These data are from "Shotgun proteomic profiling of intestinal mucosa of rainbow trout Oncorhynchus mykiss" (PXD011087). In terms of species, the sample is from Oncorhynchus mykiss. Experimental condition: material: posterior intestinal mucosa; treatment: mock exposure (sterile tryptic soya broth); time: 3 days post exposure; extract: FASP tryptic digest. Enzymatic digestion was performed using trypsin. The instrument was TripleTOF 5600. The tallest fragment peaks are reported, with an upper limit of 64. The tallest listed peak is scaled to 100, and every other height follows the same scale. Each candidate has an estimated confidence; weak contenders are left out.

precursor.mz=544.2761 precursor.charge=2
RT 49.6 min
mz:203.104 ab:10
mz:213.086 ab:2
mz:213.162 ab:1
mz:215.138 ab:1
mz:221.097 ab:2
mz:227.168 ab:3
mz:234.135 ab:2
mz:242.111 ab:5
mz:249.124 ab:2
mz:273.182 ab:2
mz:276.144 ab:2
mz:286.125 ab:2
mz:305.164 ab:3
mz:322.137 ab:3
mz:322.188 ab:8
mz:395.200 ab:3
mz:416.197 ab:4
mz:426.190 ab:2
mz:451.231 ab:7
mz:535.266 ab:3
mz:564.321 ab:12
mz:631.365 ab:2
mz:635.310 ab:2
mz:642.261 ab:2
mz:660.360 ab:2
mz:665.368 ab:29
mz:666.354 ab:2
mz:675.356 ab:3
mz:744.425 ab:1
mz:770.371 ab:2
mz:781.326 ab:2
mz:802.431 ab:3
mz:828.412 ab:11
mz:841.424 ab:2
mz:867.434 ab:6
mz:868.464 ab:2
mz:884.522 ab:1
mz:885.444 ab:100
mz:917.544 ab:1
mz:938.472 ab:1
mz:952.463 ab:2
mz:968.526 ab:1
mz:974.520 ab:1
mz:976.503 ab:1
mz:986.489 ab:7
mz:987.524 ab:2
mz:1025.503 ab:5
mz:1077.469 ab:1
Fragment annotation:
322.188 y2
451.231 y3
564.321 y4
665.368 y5
828.412 y6
885.444 y7
986.489 y8
203.104 b2
305.164 y2-NH3
867.434 y7-H2O
242.111 b3-H2O
535.266 parent-H2O²⁺
215.138 int(TL)
Rank 1: TTGYTLEFR (confidence 99%)
Mods: none; Molecular formula: C49H74N12O16; Explained intensity: 75%; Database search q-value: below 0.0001; Observed mass: 1086.538 Da